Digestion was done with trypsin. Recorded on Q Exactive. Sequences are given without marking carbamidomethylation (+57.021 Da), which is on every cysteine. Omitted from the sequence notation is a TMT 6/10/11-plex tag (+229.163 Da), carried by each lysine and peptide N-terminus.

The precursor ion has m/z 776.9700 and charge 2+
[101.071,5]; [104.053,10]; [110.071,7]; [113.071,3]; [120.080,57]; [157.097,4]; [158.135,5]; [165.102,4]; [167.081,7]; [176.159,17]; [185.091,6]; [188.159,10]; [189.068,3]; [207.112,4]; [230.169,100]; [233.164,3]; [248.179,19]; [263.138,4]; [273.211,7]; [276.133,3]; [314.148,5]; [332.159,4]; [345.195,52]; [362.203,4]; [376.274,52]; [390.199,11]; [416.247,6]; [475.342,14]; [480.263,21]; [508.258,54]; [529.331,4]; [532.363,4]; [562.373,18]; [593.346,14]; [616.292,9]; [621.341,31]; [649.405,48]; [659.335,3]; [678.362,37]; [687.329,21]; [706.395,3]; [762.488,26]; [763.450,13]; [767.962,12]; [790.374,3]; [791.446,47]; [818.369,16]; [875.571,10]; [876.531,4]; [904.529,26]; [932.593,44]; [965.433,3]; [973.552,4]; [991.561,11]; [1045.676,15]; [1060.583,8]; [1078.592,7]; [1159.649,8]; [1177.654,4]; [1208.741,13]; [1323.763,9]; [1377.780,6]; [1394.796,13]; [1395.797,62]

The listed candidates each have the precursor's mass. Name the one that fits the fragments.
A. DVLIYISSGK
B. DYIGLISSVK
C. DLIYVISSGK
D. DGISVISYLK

Candidate B. Per candidate, the matched b and y ions number 4 for A, 18 for B, 4 for C and 4 for D.

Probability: 0.99
Peaks accounted for:
m/z 376.274: y1
m/z 475.342: y2
m/z 562.373: y3
m/z 649.405: y4
m/z 762.488: y5
m/z 875.571: y6
m/z 932.593: y7
m/z 1045.676: y8
m/z 1208.741: y9
m/z 345.195: b1
m/z 508.258: b2
m/z 621.341: b3
m/z 678.362: b4
m/z 791.446: b5
m/z 904.529: b6
m/z 991.561: b7
m/z 1078.592: b8
m/z 1177.654: b9
m/z 973.552: b7-H2O
m/z 1060.583: b8-H2O
m/z 1159.649: b9-H2O
m/z 480.263: a2
m/z 593.346: a3
m/z 763.450: a5
m/z 876.531: a6
m/z 767.962: precursor-H2O²⁺
m/z 230.169: cleaved tag